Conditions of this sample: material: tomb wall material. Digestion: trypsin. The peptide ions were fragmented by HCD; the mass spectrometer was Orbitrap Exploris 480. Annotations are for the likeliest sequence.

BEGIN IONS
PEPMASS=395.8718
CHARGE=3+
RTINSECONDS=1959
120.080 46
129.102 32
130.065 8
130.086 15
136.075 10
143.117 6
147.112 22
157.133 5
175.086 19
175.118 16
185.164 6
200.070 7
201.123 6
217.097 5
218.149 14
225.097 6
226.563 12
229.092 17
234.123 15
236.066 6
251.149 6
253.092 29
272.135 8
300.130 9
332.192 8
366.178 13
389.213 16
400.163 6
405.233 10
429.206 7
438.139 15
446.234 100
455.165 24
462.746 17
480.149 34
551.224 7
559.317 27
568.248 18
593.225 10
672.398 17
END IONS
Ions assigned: {"446.234": "y5", "120.080": "imm F", "129.102": "y1-H2O", "253.092": "internal DH", "559.317": "y6", "147.112": "y1", "229.092": "internal GGN", "672.398": "y7", "462.746": "y9++", "389.213": "y4", "234.123": "a2", "130.086": "y1-NH3", "218.149": "y2", "366.178": "internal DHL", "405.233": "y8++", "300.130": "internal GGNA", "332.192": "y3", "429.206": "y5-NH3", "225.097": "internal DH-CO", "201.123": "y2-NH3", "251.149": "internal HL", "400.163": "internal FDH"}
Best candidate: NFDHLLGGNAK 99%
Mods: none | Formula: C52H80N16O16 | Calculated monoisotopic mass: 1184.5938 Da | Bond coverage: 9 of 10 | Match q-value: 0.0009 | Order not shown by the fragments: N1-F2